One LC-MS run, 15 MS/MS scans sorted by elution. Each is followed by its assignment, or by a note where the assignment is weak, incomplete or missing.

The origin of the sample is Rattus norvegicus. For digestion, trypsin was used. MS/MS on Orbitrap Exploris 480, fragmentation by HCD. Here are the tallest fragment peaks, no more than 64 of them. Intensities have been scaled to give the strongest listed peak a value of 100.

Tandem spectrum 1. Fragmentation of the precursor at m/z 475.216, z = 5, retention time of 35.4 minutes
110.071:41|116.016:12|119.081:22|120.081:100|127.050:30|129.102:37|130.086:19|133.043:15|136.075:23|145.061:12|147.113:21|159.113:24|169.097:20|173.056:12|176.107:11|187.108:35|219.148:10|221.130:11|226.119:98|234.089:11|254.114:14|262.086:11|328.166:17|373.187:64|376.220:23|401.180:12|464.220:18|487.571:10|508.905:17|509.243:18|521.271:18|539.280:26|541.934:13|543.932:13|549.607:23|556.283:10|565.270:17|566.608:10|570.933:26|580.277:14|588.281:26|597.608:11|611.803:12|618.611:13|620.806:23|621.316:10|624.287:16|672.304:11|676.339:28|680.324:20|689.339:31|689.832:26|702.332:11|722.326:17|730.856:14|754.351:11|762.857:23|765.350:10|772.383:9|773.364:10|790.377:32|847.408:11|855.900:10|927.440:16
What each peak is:
mz,ion
147.113,y1+
376.220,y3+
539.280,y4+
676.339,y5+
226.119,y5+++
790.377,y6+
927.440,y7+
464.220,y7++
556.283,y9++
620.806,y10++
689.339,y11++
762.857,y12++
508.905,y12+++
541.934,y13+++
855.900,y14++
570.933,y14+++
624.287,y15+++
173.056,b2+
129.102,y1-H2O+
130.086,y1-NH3+
521.271,y4-H2O+
772.383,y6-H2O+
773.364,y6-NH3+
611.803,y10-H2O++
680.324,y11-H2O++
730.856,y12-CH4SO++
754.351,y12-NH3++
254.114,b3-H2O+
401.180,b4-H2O+
145.061,a2+
159.113,internal SV-CO
169.097,internal SV-H2O
187.108,internal SV
110.071,imm. H
120.081,imm. F
133.043,imm. C(cam)
136.075,imm. Y
509.243,y12+++ iso1
Call: GDVFT[-18.0106]C[+57.0215]SVM[+15.9949]HEALHNHYTQK
How sure: 35%
Competing matches: GD[-18.0106]VFTC[+57.0215]SVM[+15.9949]HEALHNHYTQK (confidence 35%)
The doubt is over which residue is modified.

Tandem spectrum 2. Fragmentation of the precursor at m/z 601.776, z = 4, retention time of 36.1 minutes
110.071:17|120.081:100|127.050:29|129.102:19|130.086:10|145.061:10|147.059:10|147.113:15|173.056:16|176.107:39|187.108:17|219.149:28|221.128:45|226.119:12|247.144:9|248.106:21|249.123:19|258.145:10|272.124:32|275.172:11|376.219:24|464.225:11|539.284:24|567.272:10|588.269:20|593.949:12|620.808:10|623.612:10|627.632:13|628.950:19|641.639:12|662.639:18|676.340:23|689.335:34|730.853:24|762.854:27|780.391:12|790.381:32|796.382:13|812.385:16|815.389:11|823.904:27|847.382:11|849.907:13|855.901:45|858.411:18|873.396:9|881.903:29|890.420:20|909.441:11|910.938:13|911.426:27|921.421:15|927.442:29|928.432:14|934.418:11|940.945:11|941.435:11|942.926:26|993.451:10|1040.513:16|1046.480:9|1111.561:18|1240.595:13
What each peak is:
mz,ion
147.113,y1+
275.172,y2+
376.219,y3+
539.284,y4+
676.340,y5+
226.119,y5+++
790.381,y6+
927.442,y7+
464.225,y7++
1111.561,y9+
1240.595,y10+
620.808,y10++
689.335,y11++
762.854,y12++
812.385,y13++
855.901,y14++
942.926,y15++
628.950,y15+++
993.451,y16++
662.639,y16+++
173.056,b2+
272.124,b3+
129.102,y1-H2O+
130.086,y1-NH3+
258.145,y2-NH3+
909.441,y7-H2O+
730.853,y12-CH4SO++
780.391,y13-CH4SO++
823.904,y14-CH4SO++
847.382,y14-NH3++
934.418,y15-NH3++
145.061,a2+
187.108,internal SV
219.149,internal VF-CO
221.128,internal FT-CO
247.144,internal VF
249.123,internal FT
110.071,imm. H
120.081,imm. F
Call: GDVFTC[+71.0371]SVM[+15.9949]HEALHNHYTQK
How sure: 90%
Stretches of unproven order: G1-D2, A12-L13

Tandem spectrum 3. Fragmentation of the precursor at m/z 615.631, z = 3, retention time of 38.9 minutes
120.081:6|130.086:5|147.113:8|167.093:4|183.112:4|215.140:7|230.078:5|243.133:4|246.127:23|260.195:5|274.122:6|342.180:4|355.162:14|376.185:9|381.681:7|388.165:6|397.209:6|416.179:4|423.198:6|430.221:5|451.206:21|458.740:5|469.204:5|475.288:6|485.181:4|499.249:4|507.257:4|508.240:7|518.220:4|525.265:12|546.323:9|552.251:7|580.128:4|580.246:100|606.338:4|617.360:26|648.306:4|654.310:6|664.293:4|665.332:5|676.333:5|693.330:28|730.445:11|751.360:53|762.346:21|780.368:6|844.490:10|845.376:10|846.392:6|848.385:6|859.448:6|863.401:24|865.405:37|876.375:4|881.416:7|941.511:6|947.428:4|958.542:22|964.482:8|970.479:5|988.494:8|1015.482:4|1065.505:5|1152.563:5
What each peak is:
mz,ion
147.113,y1+
397.209,y3+
525.265,y4+
654.310,y5+
751.360,y6+
376.185,y6++
865.405,y7+
964.482,y8+
1065.505,y9+
1152.563,y10+
451.206,b5+
580.246,b6+
693.330,b7+
780.368,b8+
881.416,b9+
130.086,y1-NH3+
507.257,y4-H2O+
508.240,y4-NH3+
848.385,y7-NH3+
762.346,b8-H2O+
381.681,b8-H2O++
863.401,b9-H2O+
167.093,a1+
552.251,a6+
665.332,a7+
215.140,internal EI-CO
243.133,internal EI
355.162,internal PEQ
469.204,internal NPEQ
Call: [+57.0215]-HGAGAEISTVNPEQYSK
How sure: 40%
Competing matches: H[+57.0215]GAGAEISTVNPEQYSK (confidence 30%)
The doubt is over which residue is modified.

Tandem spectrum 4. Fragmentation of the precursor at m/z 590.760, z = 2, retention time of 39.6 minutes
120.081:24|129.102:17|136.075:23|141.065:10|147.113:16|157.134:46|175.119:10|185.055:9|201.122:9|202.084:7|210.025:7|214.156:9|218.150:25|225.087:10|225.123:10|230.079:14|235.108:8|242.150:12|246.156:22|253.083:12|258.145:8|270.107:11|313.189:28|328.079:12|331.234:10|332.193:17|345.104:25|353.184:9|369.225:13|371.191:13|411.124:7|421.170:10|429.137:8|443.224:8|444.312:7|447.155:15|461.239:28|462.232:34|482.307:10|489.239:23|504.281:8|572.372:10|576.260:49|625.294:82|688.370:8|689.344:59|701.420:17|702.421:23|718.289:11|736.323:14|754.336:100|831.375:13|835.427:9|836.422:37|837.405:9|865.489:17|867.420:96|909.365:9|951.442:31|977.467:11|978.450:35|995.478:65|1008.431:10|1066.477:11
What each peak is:
mz,ion
147.113,y1+
332.193,y3+
461.239,y4+
576.260,y5+
689.344,y6+
836.422,y7+
951.442,y8+
230.079,b2+
345.104,b3+
129.102,y1-H2O+
258.145,y2-NH3+
443.224,y4-H2O+
328.079,b3-NH3+
202.084,a2+
120.081,imm. F
Call: DNDFIN[+0.9840]EGQK
How sure: 50%
Competing matches: DNDFLN[+0.9840]EGQK (confidence 50%)
Leucine and isoleucine cannot be told apart here.

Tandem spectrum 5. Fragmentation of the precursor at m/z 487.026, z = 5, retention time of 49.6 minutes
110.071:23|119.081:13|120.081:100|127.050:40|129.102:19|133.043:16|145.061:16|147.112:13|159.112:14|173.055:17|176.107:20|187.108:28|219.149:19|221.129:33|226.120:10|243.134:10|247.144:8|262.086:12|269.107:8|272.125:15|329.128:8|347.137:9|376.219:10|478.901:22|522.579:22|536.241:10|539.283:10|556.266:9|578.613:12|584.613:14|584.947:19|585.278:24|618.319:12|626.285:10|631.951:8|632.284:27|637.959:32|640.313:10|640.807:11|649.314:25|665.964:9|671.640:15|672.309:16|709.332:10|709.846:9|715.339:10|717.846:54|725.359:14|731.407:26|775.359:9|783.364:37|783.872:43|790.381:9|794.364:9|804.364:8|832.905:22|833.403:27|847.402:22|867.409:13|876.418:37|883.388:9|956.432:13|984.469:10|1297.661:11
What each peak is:
mz,ion
147.112,y1+
376.219,y3+
539.283,y4+
847.402,y6+
984.469,y7+
649.314,y10++
717.846,y11++
478.901,y11+++
783.364,y12++
522.579,y12+++
832.905,y13++
876.418,y14++
584.613,y14+++
956.432,y15++
637.959,y15+++
671.640,y16+++
173.055,b2+
272.125,b3+
129.102,y1-H2O+
640.313,y10-H2O++
640.807,y10-NH3++
709.332,y11-NH3++
867.409,y14-H2O++
145.061,a2+
159.112,internal SV-CO
187.108,internal SV
219.149,internal VF-CO
247.144,internal VF
262.086,internal TC[+57.0215]
269.107,internal MH
329.128,internal C[+57.0215]SV-H2O
347.137,internal C[+57.0215]SV
110.071,imm. H
120.081,imm. F
133.043,imm. C(cam)
584.947,y14+++ iso1
585.278,y14+++ iso2
783.872,y12++ iso1
833.403,y13++ iso1
Call: GDVFTC[+57.0215]SVMHEALHNH[+57.0215]YTQK
How sure: 40%
Competing matches: GDVFTC[+57.0215]SVMHEALH[+57.0215]NHYTQK (confidence 35%)
The doubt is over which residue is modified.

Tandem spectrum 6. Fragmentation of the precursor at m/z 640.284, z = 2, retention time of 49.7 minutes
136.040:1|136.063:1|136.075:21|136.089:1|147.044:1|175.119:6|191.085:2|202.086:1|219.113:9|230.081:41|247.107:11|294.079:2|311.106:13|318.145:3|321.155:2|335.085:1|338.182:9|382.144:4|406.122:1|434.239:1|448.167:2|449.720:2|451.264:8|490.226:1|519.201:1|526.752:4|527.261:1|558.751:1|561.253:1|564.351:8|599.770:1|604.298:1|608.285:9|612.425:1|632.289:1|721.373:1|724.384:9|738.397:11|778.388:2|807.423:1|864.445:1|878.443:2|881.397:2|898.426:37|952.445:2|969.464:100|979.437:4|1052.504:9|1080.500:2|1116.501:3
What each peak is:
mz,ion
175.119,y1+
338.182,y2+
451.264,y3+
564.351,y4+
738.397,y5+
898.426,y6+
449.720,y6++
969.464,y7+
1116.501,y8+
558.751,y8++
311.106,b2+
382.144,b3+
321.155,y2-NH3+
434.239,y3-NH3+
721.373,y5-NH3+
881.397,y6-NH3+
952.445,y7-NH3+
1052.504,y8-CH4SO+
526.752,y8-CH4SO++
247.107,b2-CH4SO+
318.145,b3-CH4SO+
608.285,prec-CH4SO++
335.085,internal C[+57.0215]C[+71.0371]
406.122,internal AC[+57.0215]C[+71.0371]
448.167,internal C[+57.0215]C[+71.0371]L
561.253,internal C[+57.0215]C[+71.0371]LL
136.075,imm. Y
Call: YM[+15.9949]AC[+57.0215]C[+71.0371]LLYR
How sure: 90%
Stretches of unproven order: none

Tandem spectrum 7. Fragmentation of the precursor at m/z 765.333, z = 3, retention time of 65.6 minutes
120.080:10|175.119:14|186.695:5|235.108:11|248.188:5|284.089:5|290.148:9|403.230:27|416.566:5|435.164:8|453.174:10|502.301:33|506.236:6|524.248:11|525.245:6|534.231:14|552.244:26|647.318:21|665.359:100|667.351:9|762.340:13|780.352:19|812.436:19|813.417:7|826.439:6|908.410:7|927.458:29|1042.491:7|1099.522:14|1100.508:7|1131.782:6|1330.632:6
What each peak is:
mz,ion
175.119,y1+
290.148,y2+
403.230,y3+
502.301,y4+
665.359,y5+
812.436,y6+
927.458,y7+
1042.491,y8+
1099.522,y9+
453.174,b4+
552.244,b5+
780.352,b7+
908.410,b8+
435.164,b4-H2O+
534.231,b5-H2O+
647.318,b6-H2O+
762.340,b7-H2O+
524.248,a5+
120.080,imm. F
Call: EGEHVIDQGDDGDN[+0.9840]FYVIDR
How sure: 95%
Stretches of unproven order: E1-H4, I6-D7, G9-D11

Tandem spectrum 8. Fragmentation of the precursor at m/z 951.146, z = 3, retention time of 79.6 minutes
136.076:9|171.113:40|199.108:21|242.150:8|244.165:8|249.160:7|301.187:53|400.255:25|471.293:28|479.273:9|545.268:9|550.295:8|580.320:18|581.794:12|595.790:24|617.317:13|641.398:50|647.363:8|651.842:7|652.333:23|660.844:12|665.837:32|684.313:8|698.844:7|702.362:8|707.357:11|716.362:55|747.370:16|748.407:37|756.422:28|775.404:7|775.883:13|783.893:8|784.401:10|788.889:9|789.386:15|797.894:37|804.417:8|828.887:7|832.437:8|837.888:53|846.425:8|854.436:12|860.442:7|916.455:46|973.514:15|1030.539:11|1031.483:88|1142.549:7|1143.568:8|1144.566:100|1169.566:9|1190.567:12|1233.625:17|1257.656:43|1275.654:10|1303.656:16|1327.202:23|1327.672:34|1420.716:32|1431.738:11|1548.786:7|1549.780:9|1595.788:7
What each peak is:
mz,ion
244.165,y2+
301.187,y3+
400.255,y4+
471.293,y5+
641.398,y7+
756.422,y8+
916.455,y9+
1031.483,y10+
1144.566,y11+
1257.656,y12+
1420.716,y13+
199.108,b2+
580.320,b5+
748.407,b7+
973.514,b9+
1030.539,b10+
1190.567,b11+
595.790,b11++
1303.656,b12+
652.333,b12++
716.362,b13++
797.894,b14++
854.436,b15++
707.357,b13-H2O++
788.889,b14-H2O++
789.386,b14-NH3++
171.113,a2+
1275.654,a12+
242.150,internal LQ
479.273,internal PPQR
647.363,internal PPQRPA
684.313,internal PQGC[+57.0215]LQ
136.076,imm. Y
Call: TPPQRPAPQGC[+57.0215]LQYILDC[+57.0215]N[+0.9840]GIAVGPK
How sure: 99%
Stretches of unproven order: T1-P2, P3-R5, P6-A7, P8-Q9, G20-I21, P25-K26

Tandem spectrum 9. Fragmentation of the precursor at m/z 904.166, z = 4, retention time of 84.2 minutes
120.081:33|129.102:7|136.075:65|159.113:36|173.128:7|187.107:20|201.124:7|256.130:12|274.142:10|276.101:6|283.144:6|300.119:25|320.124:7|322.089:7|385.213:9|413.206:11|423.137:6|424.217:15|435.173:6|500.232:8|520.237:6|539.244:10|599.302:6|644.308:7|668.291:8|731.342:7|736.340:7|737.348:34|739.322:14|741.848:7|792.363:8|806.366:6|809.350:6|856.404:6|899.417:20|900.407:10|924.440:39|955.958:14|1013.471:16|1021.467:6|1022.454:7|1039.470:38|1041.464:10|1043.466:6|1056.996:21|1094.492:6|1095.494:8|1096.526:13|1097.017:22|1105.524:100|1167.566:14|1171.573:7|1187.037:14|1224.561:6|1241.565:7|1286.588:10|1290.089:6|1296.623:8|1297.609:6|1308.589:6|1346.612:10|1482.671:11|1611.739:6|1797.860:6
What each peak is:
mz,ion
424.217,y3+
539.244,y4+
668.291,y5+
739.322,y6+
924.440,y8+
187.107,b2+
274.142,b3+
1095.494,b10+
129.102,y1-H2O+
1021.467,y9-NH3+
1096.526,y19-NH3++
256.130,b3-H2O+
1224.561,b11-H2O+
159.113,a2+
300.119,internal PSD
500.232,internal PSDIS
599.302,internal PSDISV
120.081,imm. F
136.075,imm. Y
Call: SVSLTC[+57.0215]M[+31.9898]INGFYPSDISVEWEKNGKAEDNYK
How sure: 20%
Competing matches: SVSLTC[+57.0215]MINGFYPSDISVEW[+31.9898]EKNGKAEDNYK (confidence 15%)
The doubt is over which residue is modified.

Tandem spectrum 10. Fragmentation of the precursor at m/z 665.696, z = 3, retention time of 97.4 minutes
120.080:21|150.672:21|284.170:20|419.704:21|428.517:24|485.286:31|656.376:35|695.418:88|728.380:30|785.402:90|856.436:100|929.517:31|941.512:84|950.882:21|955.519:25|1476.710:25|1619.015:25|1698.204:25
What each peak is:
mz,ion
284.170,y2+
728.380,y6+
785.402,y7+
856.436,y8+
955.519,y9+
656.376,b6+
941.512,b9+
120.080,imm. F
Call: IPNIFAIGDVVAGPM[+31.9898]LAHK
How sure: 35%

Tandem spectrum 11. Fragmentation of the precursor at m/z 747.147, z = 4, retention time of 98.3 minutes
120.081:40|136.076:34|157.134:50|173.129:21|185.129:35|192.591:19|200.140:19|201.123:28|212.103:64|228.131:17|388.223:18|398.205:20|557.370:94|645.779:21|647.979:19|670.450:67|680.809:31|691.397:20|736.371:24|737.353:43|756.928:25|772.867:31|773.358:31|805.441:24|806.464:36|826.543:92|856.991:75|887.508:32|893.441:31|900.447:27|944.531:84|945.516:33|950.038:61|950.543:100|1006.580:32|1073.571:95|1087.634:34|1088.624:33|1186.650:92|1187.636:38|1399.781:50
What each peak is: no ion series assigned
Call: not identified

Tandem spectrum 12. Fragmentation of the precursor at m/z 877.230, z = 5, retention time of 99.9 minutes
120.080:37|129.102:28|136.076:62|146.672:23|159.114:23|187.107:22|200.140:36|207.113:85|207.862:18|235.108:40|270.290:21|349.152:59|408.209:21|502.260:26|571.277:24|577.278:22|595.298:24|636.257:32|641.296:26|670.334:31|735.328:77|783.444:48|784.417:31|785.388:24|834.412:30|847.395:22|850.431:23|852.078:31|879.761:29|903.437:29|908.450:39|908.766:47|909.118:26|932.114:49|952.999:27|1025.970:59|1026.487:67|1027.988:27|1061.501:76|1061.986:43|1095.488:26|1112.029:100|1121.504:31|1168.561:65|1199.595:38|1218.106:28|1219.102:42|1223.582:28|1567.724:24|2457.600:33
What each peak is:
mz,ion
408.209,y4+
571.277,y5+
670.334,y6+
1025.970,y17++
1061.501,y18++
1112.029,y19++
1168.561,y20++
1218.106,y21++
235.108,b2+
349.152,b3+
129.102,y1-H2O+
850.431,b15-H2O++
207.113,a2+
120.080,imm. F
136.076,imm. Y
Call: SFNIVDIKPANM[+15.9949]EELTEVITAAE[+14.0157]FHPHQC[+57.0215]NVFVYSSSK
How sure: 35%

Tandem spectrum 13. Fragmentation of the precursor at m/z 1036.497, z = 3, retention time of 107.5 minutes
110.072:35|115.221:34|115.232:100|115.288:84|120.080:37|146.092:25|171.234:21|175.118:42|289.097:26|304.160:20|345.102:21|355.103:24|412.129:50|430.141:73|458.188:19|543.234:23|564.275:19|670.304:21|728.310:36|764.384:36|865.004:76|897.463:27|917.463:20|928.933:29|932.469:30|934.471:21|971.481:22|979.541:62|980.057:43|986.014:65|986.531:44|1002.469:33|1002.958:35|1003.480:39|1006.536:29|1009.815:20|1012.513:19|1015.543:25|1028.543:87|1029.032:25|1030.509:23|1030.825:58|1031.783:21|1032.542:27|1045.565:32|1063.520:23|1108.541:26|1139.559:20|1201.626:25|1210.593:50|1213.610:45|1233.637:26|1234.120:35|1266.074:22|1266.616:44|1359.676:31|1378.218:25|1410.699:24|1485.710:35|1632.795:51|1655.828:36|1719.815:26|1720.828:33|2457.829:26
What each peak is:
mz,ion
175.118,y1+
304.160,y2+
564.275,y4+
764.384,y6+
1012.513,y8+
1213.610,y11+
1485.710,y15+
1632.795,y16+
1719.815,y17+
928.933,y18++
1002.469,y19++
1108.541,y21++
1210.593,y23++
1359.676,y26++
289.097,b2+
1139.559,y10-NH3+
430.141,b4-NH3+
543.234,b5-NH3+
670.304,b6-H2O+
728.310,b7-NH3+
1030.509,prec-H2O+++
1030.825,prec-NH3+++
110.072,imm. H
120.080,imm. F
1720.828,y17+ iso1
Call: QC[+57.0215]TGLQGFLVFHSFGGGTGSGFTSLLM[+15.9949]ER
How sure: 99%
Termini: one end was not made by the enzyme | Stretches of unproven order: Q1-C2, G4-Q6, G7-F8, L9-V10, G15-T18, G19-G21, F22-T23, S24-L25, L26-M27

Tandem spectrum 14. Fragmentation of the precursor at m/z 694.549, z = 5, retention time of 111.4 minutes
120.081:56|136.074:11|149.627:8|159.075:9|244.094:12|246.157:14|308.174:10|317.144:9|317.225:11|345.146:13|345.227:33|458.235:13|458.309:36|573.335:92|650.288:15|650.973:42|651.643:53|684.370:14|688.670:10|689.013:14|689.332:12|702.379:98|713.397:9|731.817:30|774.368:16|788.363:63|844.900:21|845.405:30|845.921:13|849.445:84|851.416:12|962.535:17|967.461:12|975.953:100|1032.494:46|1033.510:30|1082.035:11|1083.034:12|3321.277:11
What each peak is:
mz,ion
246.157,y2+
345.227,y3+
458.309,y4+
573.335,y5+
702.379,y6+
849.445,y7+
962.535,y8+
308.174,b2+
650.288,b11++
731.817,b12++
788.363,b13++
844.900,b14++
975.953,b16++
650.973,b16+++
1032.494,b17++
688.670,b17+++
1082.035,b18++
774.368,b20+++
684.370,y6-H2O+
159.075,internal TG
244.094,internal GGE
120.081,imm. F
136.074,imm. Y
845.405,b14++ iso1
Call: LH[+57.0215]DSISEEGHHYLIFDLVTGGELFEDIVAR
How sure: 45%
Competing matches: [+57.0215]-LHDSISEEGHHYLIFDLVTGGELFEDIVAR (confidence 10%)
The doubt is over which residue is modified.

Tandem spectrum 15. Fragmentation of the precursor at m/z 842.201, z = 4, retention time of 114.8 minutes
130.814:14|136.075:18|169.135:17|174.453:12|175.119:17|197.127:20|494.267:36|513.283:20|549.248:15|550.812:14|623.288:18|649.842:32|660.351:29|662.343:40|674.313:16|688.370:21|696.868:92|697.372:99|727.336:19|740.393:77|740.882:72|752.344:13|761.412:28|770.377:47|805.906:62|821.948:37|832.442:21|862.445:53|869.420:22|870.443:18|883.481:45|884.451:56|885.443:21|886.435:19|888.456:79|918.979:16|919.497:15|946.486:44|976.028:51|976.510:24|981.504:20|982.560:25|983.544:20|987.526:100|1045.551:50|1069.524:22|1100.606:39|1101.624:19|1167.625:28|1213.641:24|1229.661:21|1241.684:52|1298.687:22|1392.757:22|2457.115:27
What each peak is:
mz,ion
175.119,y1+
770.377,y7+
883.481,y8+
982.560,y9+
1167.625,y11+
1392.757,y13+
696.868,y13++
740.393,y14++
805.906,y15++
862.445,y16++
918.979,y17++
976.028,y18++
513.283,b4+
660.351,b5+
888.456,b7+
987.526,b8+
494.267,b8++
1100.606,b9+
550.812,b9++
1229.661,b10+
821.948,b14++
1298.687,b23++
1045.551,b28+++
688.370,y13-NH3++
870.443,b7-H2O+
649.842,b11-H2O++
697.372,y13++ iso1
Call: RNELFLDVLESVNLLMSPQGQVLSAH[+57.0215]VSGR
How sure: 35%